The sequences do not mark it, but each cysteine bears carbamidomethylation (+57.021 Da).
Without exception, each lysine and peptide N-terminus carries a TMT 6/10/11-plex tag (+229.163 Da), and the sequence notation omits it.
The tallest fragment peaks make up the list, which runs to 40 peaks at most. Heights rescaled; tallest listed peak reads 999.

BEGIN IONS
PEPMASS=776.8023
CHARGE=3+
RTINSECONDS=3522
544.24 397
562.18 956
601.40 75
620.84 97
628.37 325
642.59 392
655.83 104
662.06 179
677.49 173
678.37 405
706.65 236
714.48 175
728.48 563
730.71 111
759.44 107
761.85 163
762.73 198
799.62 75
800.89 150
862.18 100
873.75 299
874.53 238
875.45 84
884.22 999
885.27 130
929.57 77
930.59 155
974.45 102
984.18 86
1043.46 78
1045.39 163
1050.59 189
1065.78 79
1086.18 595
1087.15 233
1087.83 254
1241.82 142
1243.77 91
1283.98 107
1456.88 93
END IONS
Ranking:
1. QLTGTKPVATPVDWK | 0.99
Modifications: only the fixed ones
Theoretical neutral mass: 2327.3822 Da
Precursor mass error: +1.3 ppm
Explained intensity: 52%
Backbone bonds with an ion: 8 of 14
Taxon: Mus musculus
Order taken from the database: Q1-L2, T3-T5, P7-V8, P11-V12, W14-K15
Explained peaks:
m/z 562.18: y2
m/z 601.40: a4
m/z 642.59: b8²⁺
m/z 677.49: y3
m/z 678.37: b9²⁺
m/z 728.48: b10²⁺
m/z 730.71: b5
m/z 759.44: y4-NH3
m/z 873.75: y5
m/z 884.22: b13²⁺
m/z 929.57: y13²⁺
m/z 974.45: y6
m/z 1087.83: b6
m/z 1241.82: y9
m/z 1283.98: b8

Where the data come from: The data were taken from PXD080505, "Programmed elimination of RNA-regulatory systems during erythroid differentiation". The study's record names Homo sapiens and Mus musculus. The study asks how the CTLH (GID) ubiquitin ligase complex, directed by YPEL5, eliminates RNA-regulatory proteins during late erythropoiesis. These runs are the 12 basic reversed-phase fractions of one TMT-multiplexed proteomics experiment on sorted blood reticulocytes, apparently comparing mice deficient in UBE2H or MAEA (CTLH pathway components) with controls. Sample conditions: material: sorted blood reticulocytes; method: TMT multiplexed, SPS-MS3 with FAIMS; fraction: BPRP fraction 04. Digested with trypsin. Which fragmentation method? CID. Fragment masses are of low resolution, good to about 0.5 m/z.